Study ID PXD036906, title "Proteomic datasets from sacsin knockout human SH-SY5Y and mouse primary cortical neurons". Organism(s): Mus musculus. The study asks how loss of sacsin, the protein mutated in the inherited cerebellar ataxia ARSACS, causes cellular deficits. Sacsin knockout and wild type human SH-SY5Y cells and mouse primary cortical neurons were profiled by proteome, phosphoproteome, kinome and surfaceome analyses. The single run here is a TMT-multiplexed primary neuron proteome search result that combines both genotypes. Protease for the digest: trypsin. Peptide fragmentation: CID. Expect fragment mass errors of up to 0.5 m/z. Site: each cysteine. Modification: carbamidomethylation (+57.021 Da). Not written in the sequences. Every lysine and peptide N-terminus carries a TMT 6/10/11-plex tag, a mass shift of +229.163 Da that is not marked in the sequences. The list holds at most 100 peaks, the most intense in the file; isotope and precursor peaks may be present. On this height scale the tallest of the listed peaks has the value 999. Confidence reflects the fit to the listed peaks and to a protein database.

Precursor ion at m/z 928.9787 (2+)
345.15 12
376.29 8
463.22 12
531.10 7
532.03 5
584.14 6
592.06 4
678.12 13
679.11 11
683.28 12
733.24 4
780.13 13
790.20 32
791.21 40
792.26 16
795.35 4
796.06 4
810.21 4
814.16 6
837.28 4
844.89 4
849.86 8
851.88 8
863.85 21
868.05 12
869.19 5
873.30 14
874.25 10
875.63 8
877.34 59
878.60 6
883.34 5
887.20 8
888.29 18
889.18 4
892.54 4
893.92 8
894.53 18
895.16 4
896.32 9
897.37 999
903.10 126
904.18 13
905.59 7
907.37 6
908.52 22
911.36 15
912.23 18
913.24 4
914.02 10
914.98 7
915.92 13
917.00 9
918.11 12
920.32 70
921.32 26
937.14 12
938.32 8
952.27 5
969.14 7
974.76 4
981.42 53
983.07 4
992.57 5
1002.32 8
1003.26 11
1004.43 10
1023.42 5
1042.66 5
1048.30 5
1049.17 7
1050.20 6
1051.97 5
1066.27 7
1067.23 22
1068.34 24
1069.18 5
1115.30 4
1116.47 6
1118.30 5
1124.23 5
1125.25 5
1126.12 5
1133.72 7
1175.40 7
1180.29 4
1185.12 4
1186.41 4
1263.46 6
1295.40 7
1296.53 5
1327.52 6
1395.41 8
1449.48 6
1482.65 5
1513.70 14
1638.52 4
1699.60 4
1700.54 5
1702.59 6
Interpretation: DWFIEM(+15.99)PTESK - very likely, 90%
Mods: oxidation on M6
Elemental formula: C79[13C]8H131N15[15N]2O25S
Precursor error: -0.2 ppm
Explained intensity: 12%
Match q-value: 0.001
Protein: Microtubule-associated protein 2 (Map2, P20357)
Protein's organism: Mus musculus
Order not shown by the fragments: D1-I4, E5-M6, P7-K11
Fragment matches:
- y5+, 790.20
- b4+, 791.21
- b6+, 1067.23
- b5-NH3+, 903.10
- b4+ 13C, 792.26
- b5-NH3+ 13C, 904.18